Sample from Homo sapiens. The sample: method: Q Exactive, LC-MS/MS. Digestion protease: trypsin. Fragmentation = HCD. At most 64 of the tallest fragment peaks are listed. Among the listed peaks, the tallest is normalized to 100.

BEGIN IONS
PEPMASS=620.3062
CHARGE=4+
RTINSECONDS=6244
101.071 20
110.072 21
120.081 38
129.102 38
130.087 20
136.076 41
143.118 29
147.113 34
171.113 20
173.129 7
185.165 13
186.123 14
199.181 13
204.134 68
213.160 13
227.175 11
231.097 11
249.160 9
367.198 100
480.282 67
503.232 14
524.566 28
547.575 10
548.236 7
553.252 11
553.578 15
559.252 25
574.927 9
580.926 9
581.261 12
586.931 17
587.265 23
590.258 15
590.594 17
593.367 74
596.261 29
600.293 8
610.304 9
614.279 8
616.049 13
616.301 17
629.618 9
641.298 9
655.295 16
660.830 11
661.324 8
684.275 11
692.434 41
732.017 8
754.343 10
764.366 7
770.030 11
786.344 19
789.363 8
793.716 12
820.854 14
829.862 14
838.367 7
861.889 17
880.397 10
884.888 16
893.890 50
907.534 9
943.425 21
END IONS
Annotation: 367.198: y3 | 593.367: y5 | 204.134: y2 | 480.282: y4 | 893.890: b15++ | 692.434: y6 | 136.076: imm Y | 129.102: y1-H2O | 120.081: imm F | 147.113: y1 | 143.118: a2 | 596.261: b15+++ | 524.566: b13+++ | 110.072: imm H | 943.425: b16++ | 130.087: y1-NH3 | 101.071: imm Q | 171.113: b2 | 786.344: b13++ | 616.301: p-NH3++++ isotope | 655.295: b11++ | 884.888: b15-H2O++ | 553.578: b14+++ | 820.854: b14-H2O++ | 829.862: b14++ | 186.123: y2-H2O | 199.181: int II-CO | 185.165: int VI-CO | 213.160: int VI | 616.049: p-NH3++++ | 793.716: y20+++ | 684.275: b6 | 227.175: int II | 770.030: y19+++ | 732.017: y18+++
Putative IDs: {"VANHM[Oxidation]DGFQRHFDSQVIIYGK": "secure"}
Mods: oxidation on M5
Monoisotopic mass: 2477.1910 Da
Mass error: +1.9 ppm
Share of listed intensity explained: 75%
Bonds covered: 13 of 20
Protein's organism: Homo sapiens
Order taken from the database: H4-D6, G7-H11, F12-D13